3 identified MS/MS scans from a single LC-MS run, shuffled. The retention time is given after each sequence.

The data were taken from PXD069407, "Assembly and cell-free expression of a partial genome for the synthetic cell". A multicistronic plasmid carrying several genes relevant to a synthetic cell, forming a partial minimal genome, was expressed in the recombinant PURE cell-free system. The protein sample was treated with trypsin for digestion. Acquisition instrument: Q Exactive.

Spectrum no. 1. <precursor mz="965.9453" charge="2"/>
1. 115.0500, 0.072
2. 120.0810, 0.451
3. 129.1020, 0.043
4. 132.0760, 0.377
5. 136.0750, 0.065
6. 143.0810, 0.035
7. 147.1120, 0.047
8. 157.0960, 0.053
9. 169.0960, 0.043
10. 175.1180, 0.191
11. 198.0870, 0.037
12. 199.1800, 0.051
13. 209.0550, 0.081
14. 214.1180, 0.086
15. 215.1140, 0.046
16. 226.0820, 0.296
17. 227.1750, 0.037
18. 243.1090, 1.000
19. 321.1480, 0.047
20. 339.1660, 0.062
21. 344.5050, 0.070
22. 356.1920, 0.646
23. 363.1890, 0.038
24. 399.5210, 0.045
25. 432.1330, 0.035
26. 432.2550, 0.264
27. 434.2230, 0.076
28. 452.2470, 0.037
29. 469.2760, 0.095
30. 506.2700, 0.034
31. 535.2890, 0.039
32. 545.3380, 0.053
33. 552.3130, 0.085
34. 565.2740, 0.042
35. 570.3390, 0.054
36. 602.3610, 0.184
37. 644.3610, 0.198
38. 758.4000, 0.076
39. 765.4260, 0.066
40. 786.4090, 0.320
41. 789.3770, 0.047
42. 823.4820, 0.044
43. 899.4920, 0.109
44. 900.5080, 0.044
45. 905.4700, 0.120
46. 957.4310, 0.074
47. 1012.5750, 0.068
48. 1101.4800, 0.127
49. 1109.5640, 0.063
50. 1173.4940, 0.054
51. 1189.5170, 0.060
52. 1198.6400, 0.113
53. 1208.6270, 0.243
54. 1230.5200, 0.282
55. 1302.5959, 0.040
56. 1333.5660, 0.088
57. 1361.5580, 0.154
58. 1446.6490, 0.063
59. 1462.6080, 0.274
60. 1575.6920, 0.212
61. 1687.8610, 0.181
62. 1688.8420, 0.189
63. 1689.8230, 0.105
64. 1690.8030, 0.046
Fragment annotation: 175.12 is y1 +R, 432.26 is y4 +GVT, 545.34 is y5 +I, 602.36 is y6 +G, 765.43 is y7 +Y, 1173.49 is y8 +C(gsh), 1230.52 is y9 +G, 1361.56 is y10 +M, 1462.61 is y11 +T, 1575.69 is y12 +L, 243.11 is b2 +NQ, 356.19 is b3 +I, 469.28 is b4 +L, 226.08 is b2-NH3, 339.17 is b3-NH3, 452.25 is b4-NH3, 552.31 is b5-H2O, 215.11 is a2, 957.43 is p-NH3++, 129.10 is int(GV-CO), 157.10 is int(GV), 199.18 is int(IL-CO), 227.18 is int(IL), 136.08 is immonium Y
First choice: NQILTMGC(gsh)YGIGVTR [probable]
RT (min): 96.3

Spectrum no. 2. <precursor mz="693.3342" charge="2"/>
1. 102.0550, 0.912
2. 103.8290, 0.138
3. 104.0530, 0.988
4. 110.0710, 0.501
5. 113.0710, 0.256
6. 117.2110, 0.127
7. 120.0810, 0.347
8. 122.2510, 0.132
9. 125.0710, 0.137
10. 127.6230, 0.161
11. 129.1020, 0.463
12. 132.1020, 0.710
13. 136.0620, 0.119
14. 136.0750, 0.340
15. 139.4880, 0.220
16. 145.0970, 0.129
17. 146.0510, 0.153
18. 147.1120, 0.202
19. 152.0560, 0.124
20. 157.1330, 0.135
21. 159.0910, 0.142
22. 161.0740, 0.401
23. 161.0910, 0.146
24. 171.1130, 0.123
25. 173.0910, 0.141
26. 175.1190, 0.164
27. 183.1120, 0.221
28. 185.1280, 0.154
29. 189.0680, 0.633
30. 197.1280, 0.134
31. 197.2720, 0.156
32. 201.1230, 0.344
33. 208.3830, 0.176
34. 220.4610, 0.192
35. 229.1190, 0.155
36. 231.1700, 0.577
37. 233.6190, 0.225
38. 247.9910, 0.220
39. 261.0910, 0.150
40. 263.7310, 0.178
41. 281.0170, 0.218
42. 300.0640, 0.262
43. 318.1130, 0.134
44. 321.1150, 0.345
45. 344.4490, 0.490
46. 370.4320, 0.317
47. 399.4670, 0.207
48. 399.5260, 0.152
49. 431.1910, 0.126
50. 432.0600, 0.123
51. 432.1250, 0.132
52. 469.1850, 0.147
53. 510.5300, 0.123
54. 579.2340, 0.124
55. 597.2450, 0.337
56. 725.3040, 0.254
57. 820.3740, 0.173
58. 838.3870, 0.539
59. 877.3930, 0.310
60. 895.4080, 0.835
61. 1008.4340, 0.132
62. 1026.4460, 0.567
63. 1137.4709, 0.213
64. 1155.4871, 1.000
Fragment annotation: 132.10 is y1 +L, 231.17 is y2 +V, 261.09 is b2 +EM, 469.19 is b4 +AH, 597.25 is b5 +Q, 725.30 is b6 +Q, 838.39 is b7 +I, 895.41 is b8 +G, 1026.45 is b9 +M, 1155.49 is b10 +E, 579.23 is b5-H2O, 820.37 is b7-H2O, 877.39 is b8-H2O, 1008.43 is b9-H2O, 1137.47 is b10-H2O, 102.06 is a1, 161.07 is int(GM-CO), 171.11 is int(IG), 189.07 is int(GM), 201.12 is int(EV-CO), 229.12 is int(EV), 318.11 is int(GME), 104.05 is immonium M, 110.07 is immonium H
First choice: EMAHQQIGMEVL [secure]
RT (min): 89.9

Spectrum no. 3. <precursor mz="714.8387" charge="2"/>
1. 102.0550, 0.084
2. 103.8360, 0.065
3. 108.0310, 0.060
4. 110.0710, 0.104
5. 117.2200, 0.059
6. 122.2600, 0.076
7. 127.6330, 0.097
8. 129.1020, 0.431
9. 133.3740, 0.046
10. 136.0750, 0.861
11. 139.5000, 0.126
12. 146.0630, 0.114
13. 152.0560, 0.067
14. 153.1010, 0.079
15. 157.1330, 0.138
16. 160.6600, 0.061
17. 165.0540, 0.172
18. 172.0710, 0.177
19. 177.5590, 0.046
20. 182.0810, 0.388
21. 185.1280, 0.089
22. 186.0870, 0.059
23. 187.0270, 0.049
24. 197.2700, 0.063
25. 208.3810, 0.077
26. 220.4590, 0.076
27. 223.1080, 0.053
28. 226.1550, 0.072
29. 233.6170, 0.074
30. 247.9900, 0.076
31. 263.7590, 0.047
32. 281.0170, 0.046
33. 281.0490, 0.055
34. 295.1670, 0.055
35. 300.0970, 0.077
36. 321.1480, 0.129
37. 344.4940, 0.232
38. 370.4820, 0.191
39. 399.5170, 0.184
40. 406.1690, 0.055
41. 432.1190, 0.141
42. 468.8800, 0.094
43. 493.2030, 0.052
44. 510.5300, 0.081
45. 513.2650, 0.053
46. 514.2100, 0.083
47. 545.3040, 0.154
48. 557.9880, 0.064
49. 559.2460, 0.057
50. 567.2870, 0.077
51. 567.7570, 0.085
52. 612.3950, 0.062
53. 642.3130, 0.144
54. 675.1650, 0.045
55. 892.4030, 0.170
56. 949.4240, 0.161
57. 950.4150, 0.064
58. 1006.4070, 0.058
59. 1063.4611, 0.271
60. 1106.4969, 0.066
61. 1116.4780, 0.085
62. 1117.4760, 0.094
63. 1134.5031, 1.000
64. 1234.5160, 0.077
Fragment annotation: 182.08 is y1 +Y, 295.17 is y2 +I, 226.16 is b2 +KP, 513.27 is b5 +TDA, 642.31 is b6 +E, 892.40 is b8 +SY, 949.42 is b9 +G, 1063.46 is b10 +N, 1134.50 is b11 +A, 567.76 is b11++, 1117.48 is b11-NH3, 559.25 is b11-NH3++, 157.13 is int(AI-CO), 172.07 is int(GN), 185.13 is int(AI), 186.09 is int(NA), 406.17 is int(YGNA), 514.21 is int(PTDAE), 102.06 is immonium E, 136.08 is immonium Y
First choice: KPTDAESYGNAIY [secure]
RT (min): 64.8